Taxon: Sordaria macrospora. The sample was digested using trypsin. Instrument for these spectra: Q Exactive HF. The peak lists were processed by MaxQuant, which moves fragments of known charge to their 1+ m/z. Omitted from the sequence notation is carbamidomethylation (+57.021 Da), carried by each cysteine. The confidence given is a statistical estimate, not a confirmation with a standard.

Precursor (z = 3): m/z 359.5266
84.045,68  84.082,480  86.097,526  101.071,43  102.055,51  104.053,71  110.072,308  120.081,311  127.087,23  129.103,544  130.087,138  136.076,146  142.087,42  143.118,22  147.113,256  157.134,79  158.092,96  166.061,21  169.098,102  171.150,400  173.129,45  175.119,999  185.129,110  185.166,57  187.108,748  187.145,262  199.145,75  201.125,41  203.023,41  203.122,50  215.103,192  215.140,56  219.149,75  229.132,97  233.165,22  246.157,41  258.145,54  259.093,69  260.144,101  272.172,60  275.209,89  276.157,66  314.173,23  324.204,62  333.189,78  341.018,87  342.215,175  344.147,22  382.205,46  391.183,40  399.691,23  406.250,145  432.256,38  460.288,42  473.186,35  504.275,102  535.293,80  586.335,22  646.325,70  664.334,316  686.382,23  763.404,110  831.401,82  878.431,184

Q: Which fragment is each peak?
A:
- y1 +K, 147.113
- y2 +K, 275.209
- y3 +M, 406.250
- y4 +E, 535.293
- y5 +E, 664.334
- y6 +V, 763.404
- y6++, 382.205
- y7 +D, 878.431
- b2 +VV, 199.145
- b3 +D, 314.173
- y1-H2O, 129.103
- y1-NH3, 130.087
- y5-H2O, 646.325
- a2, 171.150
- int. DVE, 344.147
- int. DVEE, 473.186
- immonium E-H2O, 84.045
- immonium K-NH3, 84.082
- immonium E, 102.055
- immonium M, 104.053

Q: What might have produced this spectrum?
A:
1) VVDVEEMKK [99%]

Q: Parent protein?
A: Ubiquitin carboxyl-terminal hydrolase (SMACR_09023, A0A8S8ZXH7), residues 770 to 778.